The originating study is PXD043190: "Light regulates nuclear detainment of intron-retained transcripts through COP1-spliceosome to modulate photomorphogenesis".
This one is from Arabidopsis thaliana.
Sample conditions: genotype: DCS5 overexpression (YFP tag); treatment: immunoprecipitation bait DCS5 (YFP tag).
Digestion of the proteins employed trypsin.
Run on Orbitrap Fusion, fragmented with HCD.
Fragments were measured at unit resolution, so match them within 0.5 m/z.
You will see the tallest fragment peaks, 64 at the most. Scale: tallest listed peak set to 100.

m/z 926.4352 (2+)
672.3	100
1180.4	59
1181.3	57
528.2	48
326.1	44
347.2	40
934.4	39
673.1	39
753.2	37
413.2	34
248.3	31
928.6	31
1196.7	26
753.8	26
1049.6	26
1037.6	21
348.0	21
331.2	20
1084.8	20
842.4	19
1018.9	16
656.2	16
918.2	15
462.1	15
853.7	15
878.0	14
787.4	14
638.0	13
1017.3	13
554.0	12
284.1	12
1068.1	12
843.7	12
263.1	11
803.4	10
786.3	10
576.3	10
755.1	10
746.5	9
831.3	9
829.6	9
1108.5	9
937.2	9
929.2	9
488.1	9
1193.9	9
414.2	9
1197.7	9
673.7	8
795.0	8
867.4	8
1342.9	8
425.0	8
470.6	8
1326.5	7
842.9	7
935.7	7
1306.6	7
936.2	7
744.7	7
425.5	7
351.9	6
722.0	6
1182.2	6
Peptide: PADEDKFDFDPLDVTK (99%)
Mods: none
Elemental formula: C83H122N18O30
Error: -0.9 ppm
Backbone bonds with an ion: 13 of 15
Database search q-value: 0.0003
Neutral mass: 1850.856 Da
Peptide ends: one end was not made by the enzyme
Order not shown by the fragments: P11-L12, T15-K16
What each peak is: 672.3 (y(6)); 1180.4 (b(10)); 528.2 (b(5)); 347.2 (y(3)); 934.4 (y(8)); 753.2 (b(13) 2+); 413.2 (b(4)); 248.3 (y(2)); 1196.7 (y(10)); 1049.6 (y(9)); 842.4 (y(14) 2+); 656.2 (b(6)); 462.1 (y(4)); 878.0 (y(15) 2+); 787.4 (y(7)); 284.1 (b(3)); 803.4 (b(7)); 786.3 (b(7)-NH3); 414.2 (b(4) iso1); 1197.7 (y(10) iso1); 1306.6 (y(11)-H2O)